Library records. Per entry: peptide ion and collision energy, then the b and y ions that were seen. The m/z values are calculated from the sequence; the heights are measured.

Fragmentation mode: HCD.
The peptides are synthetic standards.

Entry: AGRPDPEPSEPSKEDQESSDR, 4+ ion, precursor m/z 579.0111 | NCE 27
```text
175.119/36 y1
249.127/32 b5²⁺
285.167/32 b3
297.130/12 y5²⁺
297.653/104 b6²⁺
361.159/5 y6²⁺
362.175/203 b7²⁺
377.178/17 y3
382.220/4 b4
410.701/54 b8²⁺
426.525/107 y11³⁺
454.217/43 b9²⁺
464.210/80 y4
497.247/373 b5
518.738/52 b10²⁺
530.901/1000 y14³⁺
531.578/360 b15³⁺
547.241/32 y9²⁺
590.757/37 y10²⁺
593.253/39 y5
594.299/139 b6
606.266/16 y16³⁺
617.278/5 b17³⁺
639.284/827 y11²⁺
703.805/99 y12²⁺
721.311/45 y6
723.342/768 b7
747.321/267 y13²⁺
795.848/878 y14²⁺
796.863/334 b15²⁺
836.338/21 y7
860.369/7 y15²⁺
860.892/10 b16²⁺
907.427/19 b9
965.381/26 y8
1036.469/32 b10
1093.476/5 y9
1277.560/21 y11
```

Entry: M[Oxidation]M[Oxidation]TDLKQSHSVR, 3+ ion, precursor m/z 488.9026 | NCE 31
```text
175.119/176 y1
249.643/125 y4²⁺
274.187/25 y2
293.159/110 y5²⁺
295.078/245 b2
357.188/113 y6²⁺
361.219/341 y3
396.126/29 b3
421.236/245 y7²⁺
440.699/18 b7²⁺
477.778/680 y8²⁺
484.215/34 b8²⁺
498.278/311 y4
511.153/164 b4
535.291/314 y9²⁺
552.744/20 b9²⁺
585.310/531 y5
585.815/1000 y10²⁺
624.237/45 b5
659.333/275 y11²⁺
713.369/474 y6
841.464/89 y7
954.548/22 y8
1069.575/19 y9
```

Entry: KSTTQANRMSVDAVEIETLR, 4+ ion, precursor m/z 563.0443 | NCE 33
```text
175.119/1000 y1
216.134/27 b2
259.650/24 y4²⁺
288.203/239 y2
316.192/66 y5²⁺
389.251/366 y3
444.238/43 b8²⁺
518.293/778 y4
546.288/82 b5
553.275/128 b10²⁺
572.814/119 y10²⁺
602.809/113 b11²⁺
617.325/61 b6
631.377/533 y5
660.322/917 b12²⁺
681.850/234 y12²⁺
692.353/61 b19³⁺
695.841/798 b13²⁺
745.375/250 b14²⁺
760.420/503 y6
809.896/205 b15²⁺
```

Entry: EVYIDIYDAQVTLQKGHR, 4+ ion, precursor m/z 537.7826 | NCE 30
```text
175.119/224 y1
229.118/269 b2
312.178/78 y2
369.199/129 y3
392.182/545 b3
420.246/281 y7²⁺
469.780/540 y8²⁺
533.809/316 y9²⁺
569.328/662 y10²⁺
620.293/371 b5
625.353/120 y5
626.841/1000 y11²⁺
708.373/715 y12²⁺
733.377/275 b6
822.429/267 y14²⁺
839.485/247 y7
938.553/105 y8
```

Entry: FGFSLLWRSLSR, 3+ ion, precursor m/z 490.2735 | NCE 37
```text
175.119/171 y1
205.097/194 b2
262.151/27 y2
309.688/7 y5²⁺
375.235/10 y3
402.727/59 y6²⁺
459.269/94 y7²⁺
462.267/104 y4
515.811/144 y8²⁺
559.327/469 y9²⁺
618.368/8 y5
632.862/427 y10²⁺
661.372/1000 y11²⁺
804.448/17 y6
```

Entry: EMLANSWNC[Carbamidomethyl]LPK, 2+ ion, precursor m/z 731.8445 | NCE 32
```text
147.113/133 y1
244.166/1000 y2
261.090/991 b2
357.250/143 y3
374.174/258 b3
445.212/39 b4
517.280/199 y4
545.261/12 y9²⁺
631.323/324 y5
817.403/344 y6
904.435/447 y7
1018.477/654 y8
1089.515/611 y9
1106.439/18 b9
1202.599/242 y10
```

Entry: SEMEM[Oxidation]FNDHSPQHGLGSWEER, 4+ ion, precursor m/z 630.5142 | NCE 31
```text
175.119/138 y1
217.082/1000 b2
304.162/270 y2
348.122/29 b3
433.204/67 y3
507.239/20 y13³⁺
535.754/319 y9²⁺
583.596/28 y15³⁺
619.283/84 y4
632.619/117 y16³⁺
648.310/206 y11²⁺
681.631/273 y17³⁺
691.826/232 y12²⁺
706.315/115 y5
724.645/199 y18³⁺
760.355/177 y13²⁺
763.337/649 y6
768.325/610 y19³⁺
811.339/31 y20³⁺
817.869/91 y14²⁺
874.890/169 y15²⁺
876.421/213 y7
933.442/561 y8
948.425/182 y16²⁺
1021.942/95 y17²⁺
1070.501/144 y9
1086.464/28 y18²⁺
1295.613/101 y11
```

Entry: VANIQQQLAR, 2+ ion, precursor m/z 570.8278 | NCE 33
```text
171.113/284 b2
175.119/155 y1
246.156/188 y2
285.156/589 b3
359.240/124 y3
372.212/41 y6²⁺
398.240/108 b4
428.754/45 y7²⁺
485.775/31 y8²⁺
487.299/174 y4
521.294/24 y9²⁺
526.298/31 b5
615.357/518 y5
654.357/12 b6
743.416/1000 y6
782.416/12 b7
856.500/310 y7
966.537/11 b9
970.543/339 y8
1041.580/97 y9
```

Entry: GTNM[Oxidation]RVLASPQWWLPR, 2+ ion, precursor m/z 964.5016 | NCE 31
```text
175.119/395 y1
272.172/802 y2
273.119/104 b3
385.256/255 y3
420.155/97 b4
571.335/275 y4
576.256/146 b5
754.928/350 y12²⁺
757.414/235 y5
828.446/127 y13²⁺
877.446/107 b15²⁺
885.467/101 y14²⁺
885.473/101 y6
946.477/434 b9
982.526/978 y7
1069.558/788 y8
1140.595/859 y9
1171.589/196 b11
1253.679/1000 y10
1352.747/630 y11
1357.668/105 b12
```

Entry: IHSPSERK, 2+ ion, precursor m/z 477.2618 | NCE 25
```text
147.113/258 y1
251.150/701 b2
326.158/28 b6²⁺
338.182/162 b3
404.209/81 b7²⁺
420.720/519 y7²⁺
616.341/343 y5
703.373/1000 y6
807.411/65 b7
```

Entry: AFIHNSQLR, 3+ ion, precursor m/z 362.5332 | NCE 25
```text
175.119/49 y1
219.113/61 b2
235.132/6 b4²⁺
252.150/20 y4²⁺
288.203/67 y2
377.701/1000 y6²⁺
416.262/37 y3
434.243/453 y7²⁺
469.256/10 b4
503.294/113 y4
507.778/288 y8²⁺
583.299/11 b5
617.337/582 y5
670.331/4 b6
754.395/188 y6
```

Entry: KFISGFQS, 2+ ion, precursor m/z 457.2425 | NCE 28
```text
106.050/186 y1
234.108/158 y2
276.171/97 b2
340.692/7 b6²⁺
381.177/15 y3
389.255/302 b3
476.287/107 b4
525.230/8 y5
533.308/1000 b5
680.377/778 b6
808.435/90 b7
```